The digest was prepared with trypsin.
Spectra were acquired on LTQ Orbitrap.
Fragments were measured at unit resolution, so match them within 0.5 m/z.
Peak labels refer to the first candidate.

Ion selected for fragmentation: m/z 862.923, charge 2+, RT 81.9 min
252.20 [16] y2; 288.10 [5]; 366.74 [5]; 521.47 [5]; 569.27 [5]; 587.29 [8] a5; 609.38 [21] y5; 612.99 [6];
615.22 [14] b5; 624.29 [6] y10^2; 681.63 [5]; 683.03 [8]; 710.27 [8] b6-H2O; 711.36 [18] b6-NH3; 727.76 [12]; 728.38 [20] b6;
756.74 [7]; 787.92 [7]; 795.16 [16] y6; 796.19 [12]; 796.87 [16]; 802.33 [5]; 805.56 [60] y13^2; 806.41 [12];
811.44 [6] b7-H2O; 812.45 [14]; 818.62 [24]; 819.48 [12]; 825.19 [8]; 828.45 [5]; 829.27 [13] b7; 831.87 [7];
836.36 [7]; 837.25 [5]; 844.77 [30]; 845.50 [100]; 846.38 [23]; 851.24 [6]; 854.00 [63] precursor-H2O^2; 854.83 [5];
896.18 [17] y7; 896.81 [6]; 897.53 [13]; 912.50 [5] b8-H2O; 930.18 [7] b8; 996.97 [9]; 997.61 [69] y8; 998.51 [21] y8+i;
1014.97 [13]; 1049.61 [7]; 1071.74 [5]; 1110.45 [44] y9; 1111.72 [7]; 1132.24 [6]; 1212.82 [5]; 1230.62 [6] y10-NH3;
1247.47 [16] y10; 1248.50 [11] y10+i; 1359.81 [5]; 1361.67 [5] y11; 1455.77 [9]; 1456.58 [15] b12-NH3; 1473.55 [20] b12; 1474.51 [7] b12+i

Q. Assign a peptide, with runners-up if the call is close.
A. {"DTFNHLTTWLEDAR(+6)": "very high"}

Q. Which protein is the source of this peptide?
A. Ras-related protein Rab-2A (Rab2a, P53994), residues 92 to 105.

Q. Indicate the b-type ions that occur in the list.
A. b5, b6, b7, b8 and b12.

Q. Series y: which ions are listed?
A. y2, y5, y6, y7, y8, y9, y10, y11 and y13.

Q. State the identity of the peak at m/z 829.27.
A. m/z 829.27 is assigned as b7, that is, the first 7 residues (DTFNHLT), charge 1+.